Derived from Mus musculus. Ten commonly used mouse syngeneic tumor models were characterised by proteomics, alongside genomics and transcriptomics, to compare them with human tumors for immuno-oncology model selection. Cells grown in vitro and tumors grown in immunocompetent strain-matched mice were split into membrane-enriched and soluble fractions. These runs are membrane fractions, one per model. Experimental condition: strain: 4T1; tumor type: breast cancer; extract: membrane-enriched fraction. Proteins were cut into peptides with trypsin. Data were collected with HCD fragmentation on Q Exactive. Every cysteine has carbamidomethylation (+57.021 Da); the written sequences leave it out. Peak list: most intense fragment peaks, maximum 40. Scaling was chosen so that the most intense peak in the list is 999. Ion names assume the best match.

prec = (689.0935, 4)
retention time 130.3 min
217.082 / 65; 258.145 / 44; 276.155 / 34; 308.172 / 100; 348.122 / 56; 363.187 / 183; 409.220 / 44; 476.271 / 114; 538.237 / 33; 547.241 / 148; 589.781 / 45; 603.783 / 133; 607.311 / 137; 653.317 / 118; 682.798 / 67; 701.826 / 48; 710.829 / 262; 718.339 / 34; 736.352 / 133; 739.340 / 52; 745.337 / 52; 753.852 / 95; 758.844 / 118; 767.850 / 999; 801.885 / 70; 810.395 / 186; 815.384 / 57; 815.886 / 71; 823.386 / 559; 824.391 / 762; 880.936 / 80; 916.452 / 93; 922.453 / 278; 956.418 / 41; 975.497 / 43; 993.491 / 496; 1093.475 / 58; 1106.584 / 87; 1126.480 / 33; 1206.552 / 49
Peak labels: 276.16 = y2+, 363.19 = y3+, 476.27 = y4+, 607.31 = y5+, 736.35 = y6+, 823.39 = y7+, 922.45 = y8+, 993.49 = y9+, 1106.58 = y10+, 308.17 = b3+, 409.22 = b4+, 956.42 = b9+, 1093.48 = b10+, 547.24 = b10++, 1206.55 = b11+, 603.78 = b11++, 653.32 = b12++, 710.83 = b13++, 767.85 = b14++, 824.39 = b15++, 880.94 = b16++, 916.45 = b17++, 258.15 = y2-H2O+, 718.34 = y6-H2O+, 538.24 = b10-H2O++, 701.83 = b13-H2O++, 758.84 = b14-H2O++, 815.38 = b15-H2O++, 815.89 = b15-NH3++, 217.08 = int SE, 348.12 = int SEM
Likeliest peptide: IGHTGMETEHIVDNILAVSEMLSEK
Confidence: very strong, 99%
Not ruled out: -
Mods: none; Bond coverage: 17 of 24; Species: Mus musculus; Precursor neutral mass: 2752.345 Da